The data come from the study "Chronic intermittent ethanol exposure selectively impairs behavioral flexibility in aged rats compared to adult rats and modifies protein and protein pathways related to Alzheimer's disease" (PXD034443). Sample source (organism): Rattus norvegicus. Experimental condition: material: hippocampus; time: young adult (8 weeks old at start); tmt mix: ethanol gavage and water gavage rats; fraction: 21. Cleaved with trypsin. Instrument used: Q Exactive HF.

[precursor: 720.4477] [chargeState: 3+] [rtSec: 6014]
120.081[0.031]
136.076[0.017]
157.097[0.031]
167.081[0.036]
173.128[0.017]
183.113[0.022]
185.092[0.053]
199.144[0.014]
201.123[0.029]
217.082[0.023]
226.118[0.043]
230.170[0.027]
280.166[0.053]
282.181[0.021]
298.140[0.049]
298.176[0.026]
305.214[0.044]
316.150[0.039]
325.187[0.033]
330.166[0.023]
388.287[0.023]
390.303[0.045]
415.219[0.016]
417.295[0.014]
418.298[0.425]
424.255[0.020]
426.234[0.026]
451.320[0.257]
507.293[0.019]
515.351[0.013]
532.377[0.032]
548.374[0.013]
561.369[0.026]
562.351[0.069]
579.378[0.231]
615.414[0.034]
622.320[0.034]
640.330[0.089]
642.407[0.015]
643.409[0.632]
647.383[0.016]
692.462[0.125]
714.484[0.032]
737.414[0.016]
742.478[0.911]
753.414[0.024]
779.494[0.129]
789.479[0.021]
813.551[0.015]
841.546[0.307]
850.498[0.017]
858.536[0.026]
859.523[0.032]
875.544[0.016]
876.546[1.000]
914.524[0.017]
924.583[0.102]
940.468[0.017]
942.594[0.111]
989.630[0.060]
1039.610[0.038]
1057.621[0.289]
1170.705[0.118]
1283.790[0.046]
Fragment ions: y5+ 876.546; b4+ 742.478; b3+ 643.409; b1+ 418.298; b5+ 841.546; b7+ 1057.621; y1+ 451.320; y2+ 579.378; y4+ 779.494; y3+ 692.462; b8+ 1170.705; b6+ 942.594; b6-H2O+ 924.583; internal-PQVVTD 640.330; y2-NH3+ 562.351; y6+ 989.630; internal-PS 185.092; internal-LPS-H2O 280.166; internal-VTD-H2O 298.140; b9+ 1283.790; a1+ 390.303; cleaved tag 305.214; internal-PQ 226.118; internal-VTD 316.150; b7-H2O+ 1039.610; internal-PS-H2O 167.081; a3+ 615.414; internal-PQV 325.187; a4+ 714.484; y5-NH3+ 859.523; internal-PS-CO 157.097; internal-VT 201.123; y5-H2O+ 858.536; internal-LPS 298.176; y2-H2O+ 561.369; internal-PSLQ 426.234; internal-TDL 330.166; internal-TD 217.082; internal-VT-H2O 183.113; internal-PQVV 424.255; internal-VT-CO 173.128; internal-VVTD 415.219; a5+ 813.551; internal-VV 199.144; b2+ 515.351
Best match: [TMTpro]-IPQVVTDLLPSLQK[TMTpro]
Confidence in the match: confident, 99%
Modifications: a TMTpro tag on the N-terminus and a TMTpro tag on K14
Theoretical neutral mass: 2158.3222 Da
Mass error: -0.4 ppm
Share of listed intensity explained: 94%
Cleavages seen: 13 of 13
Species: Rattus norvegicus